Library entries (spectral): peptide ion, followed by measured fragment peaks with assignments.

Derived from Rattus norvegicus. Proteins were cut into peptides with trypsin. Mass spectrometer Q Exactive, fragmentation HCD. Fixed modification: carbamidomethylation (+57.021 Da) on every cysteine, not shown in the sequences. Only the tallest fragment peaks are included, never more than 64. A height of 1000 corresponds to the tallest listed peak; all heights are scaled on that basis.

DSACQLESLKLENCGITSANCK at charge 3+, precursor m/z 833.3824
* 147.113 [169] <y1>
* 169.134 [84]
* 175.072 [179] <a2>
* 175.119 [112]
* 178.064 [128]
* 185.056 [407] <b2-18>
* 187.071 [114]
* 197.129 [137] <IT-18 internal>
* 198.087 [87]
* 203.066 [208] <b2>
* 212.507 [83]
* 215.139 [111] <IT internal>
* 232.075 [116] <AC internal>
* 243.135 [90] <LE internal>
* 256.093 [500] <b3-18>
* 258.161 [90]
* 274.104 [205] <b3>
* 286.154 [133]
* 289.096 [507] <CQ internal>
* 291.130 [262]
* 300.803 [96]
* 307.144 [299] <y2>
* 330.167 [100] <LES internal>
* 360.134 [115] <ACQ internal>
* 390.199 [100]
* 402.179 [90] <CQL internal>
* 404.161 [105] <y3-17>
* 416.122 [99] <b4-18>
* 421.187 [313] <y3>
* 431.305 [104]
* 434.134 [186] <b4>
* 451.157 [94]
* 492.224 [218] <y4>
* 562.191 [139] <b5>
* 571.343 [149]
* 574.222 [95]
* 579.255 [352] <y5>
* 675.276 [142] <b6>
* 680.302 [1000] <y6>
* 682.300 [145]
* 747.855 [96] <y13^2>
* 748.355 [112] <y13^2+i>
* 793.378 [131] <y7>
* 811.348 [97]
* 824.375 [86]
* 839.397 [93] <y15-17^2>
* 847.913 [172] <y15^2>
* 850.407 [519] <y8>
* 864.392 [90]
* 903.427 [184] <y16-18^2>
* 912.429 [190] <y16^2>
* 924.448 [88]
* 968.973 [196] <y17^2>
* 1010.442 [215] <y9>
* 1011.459 [105]
* 1024.490 [125] <y18-17^2>
* 1058.533 [103]
* 1113.493 [101]
* 1124.486 [413] <y10>
* 1170.464 [210]
* 1253.525 [283] <y11>
* 1283.531 [110]
* 1366.586 [268]
* 1382.597 [134]
Match confidence: 99%

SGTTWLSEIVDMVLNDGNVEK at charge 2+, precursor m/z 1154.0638
* 147.113 [83] <y1>
* 159.092 [199] <immonium W>
* 185.092 [82]
* 228.099 [76] <b3-18>
* 258.145 [115] <y2-18>
* 272.176 [88] <WL-28 internal>
* 276.155 [154] <y2>
* 288.134 [227] <TW internal>
* 300.171 [81] <WL internal>
* 311.135 [236]
* 329.146 [389] <b4-18>
* 347.155 [127] <b4>
* 375.225 [75] <y3>
* 387.165 [88]
* 401.218 [79] <TWL internal>
* 470.210 [99]
* 487.229 [127]
* 489.268 [101] <y4>
* 497.213 [277]
* 505.240 [231] <a5>
* 515.223 [547] <b5-18>
* 533.236 [204] <b5>
* 540.312 [73]
* 546.288 [764] <y5>
* 583.289 [97]
* 600.310 [76]
* 602.292 [107]
* 610.298 [167]
* 615.306 [71]
* 618.327 [132] <a6>
* 628.311 [384] <b6-18>
* 646.321 [209] <b6>
* 661.315 [744] <y6>
* 713.292 [106]
* 715.334 [88]
* 733.349 [75] <b7>
* 758.332 [121] <y7-17>
* 775.359 [748] <y7>
* 826.374 [175]
* 844.383 [306] <b8-18>
* 862.390 [203] <b8>
* 871.420 [94] <y8-17>
* 887.452 [69]
* 888.442 [817] <y8>
* 957.469 [144] <b9-18>
* 958.452 [116]
* 975.480 [173] <b9>
* 987.510 [360] <y9>
* 1074.538 [69] <b10>
* 1118.558 [371] <y10>
* 1189.575 [116] <b11>
* 1215.582 [69]
* 1216.547 [68] <y11-17>
* 1233.577 [787] <y11>
* 1315.618 [104] <y12-17>
* 1332.646 [1000] <y12>
* 1445.732 [507] <y13>
* 1574.784 [263] <y14>
* 1575.761 [245]
* 1644.802 [122]
* 1661.809 [944] <y15>
* 1770.948 [83]
* 1774.893 [403] <y16>
* 1776.854 [133]
Match confidence: 99%

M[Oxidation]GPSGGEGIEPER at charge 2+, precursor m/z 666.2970
* 147.113 [283]
* 157.098 [299]
* 161.418 [196]
* 175.119 [646] <y1>
* 177.070 [297] <a2>
* 205.064 [442] <b2>
* 213.638 [482]
* 218.150 [400]
* 238.762 [242]
* 241.953 [240]
* 300.811 [456]
* 304.162 [274] <y2>
* 401.215 [931] <y3>
* 428.169 [238]
* 524.142 [264]
* 528.764 [219]
* 530.256 [795] <y4>
* 564.269 [234] <y11^2>
* 590.149 [275]
* 689.260 [206] <b8>
* 700.360 [996] <y6>
* 886.430 [457] <y8>
* 943.448 [1000] <y9>
* 1030.469 [964] <y10>
* 1127.538 [507] <y11>
* 1128.524 [248]
* 1184.558 [356] <y12>
* 1194.536 [412]
Match confidence: 99%

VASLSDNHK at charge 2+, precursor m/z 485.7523
* 143.118 [168] <a2>
* 147.113 [353] <y1>
* 158.092 [162]
* 159.076 [186]
* 167.095 [116]
* 171.113 [160] <b2>
* 173.128 [95]
* 175.119 [708]
* 178.061 [93]
* 183.113 [107]
* 183.149 [119]
* 185.092 [130]
* 195.089 [246]
* 200.140 [51]
* 203.102 [214]
* 204.135 [73]
* 211.144 [153]
* 213.124 [56]
* 226.118 [82]
* 227.103 [57]
* 240.135 [71] <b3-18>
* 244.167 [183]
* 257.161 [79]
* 258.144 [160] <b3>
* 272.172 [53]
* 275.172 [290]
* 276.067 [51]
* 276.156 [51]
* 282.183 [77]
* 284.173 [70] <y2>
* 294.181 [288]
* 311.119 [88]
* 356.703 [124]
* 369.200 [299]
* 370.202 [1000]
* 373.209 [341]
* 425.200 [56]
* 438.194 [82]
* 463.192 [73]
* 467.211 [88]
* 467.291 [57]
* 467.734 [56]
* 468.196 [174]
* 468.273 [114]
* 469.242 [59]
* 474.132 [67]
* 496.253 [52]
* 569.244 [85]
* 600.271 [150] <y5>
* 615.347 [116]
* 632.203 [64]
* 641.335 [58]
* 647.358 [85]
* 676.230 [53]
* 684.253 [85]
* 712.400 [325]
* 742.377 [58]
* 751.411 [53]
* 758.389 [57]
* 767.305 [87]
* 774.415 [50]
* 775.415 [225]
* 800.386 [189] <y7>
* 871.429 [74] <y8>
Match confidence: 99%